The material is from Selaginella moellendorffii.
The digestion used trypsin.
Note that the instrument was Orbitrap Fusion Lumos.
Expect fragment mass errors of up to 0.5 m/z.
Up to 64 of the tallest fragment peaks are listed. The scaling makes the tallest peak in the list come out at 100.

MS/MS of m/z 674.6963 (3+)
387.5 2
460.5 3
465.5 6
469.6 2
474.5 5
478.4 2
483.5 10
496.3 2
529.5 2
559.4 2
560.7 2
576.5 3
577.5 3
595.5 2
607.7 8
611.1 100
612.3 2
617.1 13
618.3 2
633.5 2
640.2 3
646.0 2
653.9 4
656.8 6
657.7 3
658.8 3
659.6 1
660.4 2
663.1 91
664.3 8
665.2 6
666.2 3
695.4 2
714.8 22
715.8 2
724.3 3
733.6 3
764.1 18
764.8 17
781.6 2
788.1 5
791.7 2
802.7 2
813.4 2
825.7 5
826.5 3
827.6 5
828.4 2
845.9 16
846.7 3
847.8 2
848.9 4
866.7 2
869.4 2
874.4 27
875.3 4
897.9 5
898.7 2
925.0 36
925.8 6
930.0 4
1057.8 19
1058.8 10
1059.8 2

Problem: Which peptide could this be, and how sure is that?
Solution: SSTGYVTLRPASLLGWWK
How sure: 0.99

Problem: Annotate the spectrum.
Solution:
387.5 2 none
460.5 3 none
465.5 6 none
469.6 2 none
474.5 5 none
478.4 2 none
483.5 10 b9++
496.3 2 none
529.5 2 y9++
559.4 2 none
560.7 2 none
576.5 3 none
577.5 3 none
595.5 2 none
607.7 8 none
611.1 100 b12++
612.3 2 none
617.1 13 y16+++
618.3 2 none
633.5 2 none
640.2 3 none
646.0 2 none
653.9 4 none
656.8 6 none
657.7 3 none
658.8 3 none
659.6 1 none
660.4 2 none
663.1 91 none
664.3 8 none
665.2 6 none
666.2 3 none
695.4 2 none
714.8 22 y12++ or b14-H2O++
715.8 2 none
724.3 3 none
733.6 3 none
764.1 18 y13++
764.8 17 none
781.6 2 none
788.1 5 none
791.7 2 none
802.7 2 none
813.4 2 none
825.7 5 none
826.5 3 none
827.6 5 none
828.4 2 none
845.9 16 y14++ or b16++
846.7 3 none
847.8 2 none
848.9 4 none
866.7 2 none
869.4 2 none
874.4 27 y15++
875.3 4 none
897.9 5 none
898.7 2 none
925.0 36 y16++
925.8 6 none
930.0 4 none
1057.8 19 y9
1058.8 10 y9 iso1
1059.8 2 none

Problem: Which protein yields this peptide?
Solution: Laminin G domain-containing protein (SELMODRAFT_448687, D8T9D2), residues 422 to 439 (shared; other genes: 1).